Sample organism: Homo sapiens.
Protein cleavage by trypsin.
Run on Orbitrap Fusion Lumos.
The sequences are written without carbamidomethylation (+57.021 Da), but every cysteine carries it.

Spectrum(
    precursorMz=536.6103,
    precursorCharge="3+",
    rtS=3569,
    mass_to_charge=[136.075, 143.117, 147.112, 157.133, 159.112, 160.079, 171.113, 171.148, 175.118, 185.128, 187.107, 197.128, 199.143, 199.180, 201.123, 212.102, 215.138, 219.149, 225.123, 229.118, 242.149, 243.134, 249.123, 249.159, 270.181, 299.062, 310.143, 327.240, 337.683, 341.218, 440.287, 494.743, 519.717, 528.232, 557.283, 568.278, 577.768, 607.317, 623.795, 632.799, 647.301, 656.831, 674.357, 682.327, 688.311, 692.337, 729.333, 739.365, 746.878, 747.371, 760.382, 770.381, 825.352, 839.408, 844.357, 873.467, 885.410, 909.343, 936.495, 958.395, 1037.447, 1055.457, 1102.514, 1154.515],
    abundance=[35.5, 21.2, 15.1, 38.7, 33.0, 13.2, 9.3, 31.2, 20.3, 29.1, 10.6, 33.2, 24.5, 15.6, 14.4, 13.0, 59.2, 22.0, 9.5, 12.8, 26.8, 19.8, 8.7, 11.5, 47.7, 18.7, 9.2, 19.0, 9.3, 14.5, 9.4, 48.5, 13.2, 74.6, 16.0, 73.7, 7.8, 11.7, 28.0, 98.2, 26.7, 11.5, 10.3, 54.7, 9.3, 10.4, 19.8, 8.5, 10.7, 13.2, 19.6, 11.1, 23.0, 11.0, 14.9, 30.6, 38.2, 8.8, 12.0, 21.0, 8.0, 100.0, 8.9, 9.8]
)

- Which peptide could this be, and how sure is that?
  LAGIVVPNDGN(+0.98)CHLK
Probability correct: 95%

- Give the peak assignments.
  147.112 (y1), 157.133 (a2), 185.128 (b2), 242.149 (b3), 270.181 (internal GIV), 341.218 (internal AGIV), 519.717 (y9-NH3++), 528.232 (y9++), 557.283 (y4), 577.768 (y10++), 729.333 (y6), 739.365 (y14-NH3++), 844.357 (y7), 958.395 (y8), 1037.447 (y9-H2O), 1055.457 (y9), 1154.515 (y10)

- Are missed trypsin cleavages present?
  The peptide contains none.

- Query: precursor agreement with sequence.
  Computed m/z 536.6119, giving -2.9 ppm error.